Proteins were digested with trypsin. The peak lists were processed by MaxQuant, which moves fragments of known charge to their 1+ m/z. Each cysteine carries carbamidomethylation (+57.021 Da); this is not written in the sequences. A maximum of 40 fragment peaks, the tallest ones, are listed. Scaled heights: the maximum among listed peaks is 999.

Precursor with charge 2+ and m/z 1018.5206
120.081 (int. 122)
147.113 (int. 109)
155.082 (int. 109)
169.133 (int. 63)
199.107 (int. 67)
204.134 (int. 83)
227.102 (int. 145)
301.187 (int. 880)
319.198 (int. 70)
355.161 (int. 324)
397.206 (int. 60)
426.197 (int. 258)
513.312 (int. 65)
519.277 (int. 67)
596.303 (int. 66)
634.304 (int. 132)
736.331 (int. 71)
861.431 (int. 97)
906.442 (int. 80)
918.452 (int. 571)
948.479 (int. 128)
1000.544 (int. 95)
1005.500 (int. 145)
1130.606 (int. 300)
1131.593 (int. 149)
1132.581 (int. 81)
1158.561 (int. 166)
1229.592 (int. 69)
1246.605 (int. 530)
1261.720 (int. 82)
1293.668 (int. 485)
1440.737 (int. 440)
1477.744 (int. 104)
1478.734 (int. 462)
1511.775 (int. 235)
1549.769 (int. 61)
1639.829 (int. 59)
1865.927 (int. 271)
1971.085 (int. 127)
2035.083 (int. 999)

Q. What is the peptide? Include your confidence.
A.
#1 GLPEQAFYLVGNIDEATAK (near certain, 98%)

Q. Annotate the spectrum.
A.
147.113	y_1
319.198	y_3
519.277	y_5
634.304	y_6
861.431	y_8
918.452	y_9
1130.606	y_11
1293.668	y_12
1440.737	y_13
1511.775	y_14
1639.829	y_15
1865.927	y_17
397.206	b_4
596.303	b_6
906.442	b_8
301.187	y_3-H2O
199.107	internal PE-CO
227.102	internal PE
355.161	internal PEQ
426.197	internal PEQA
736.331	internal PEQAFY
120.081	Imm-F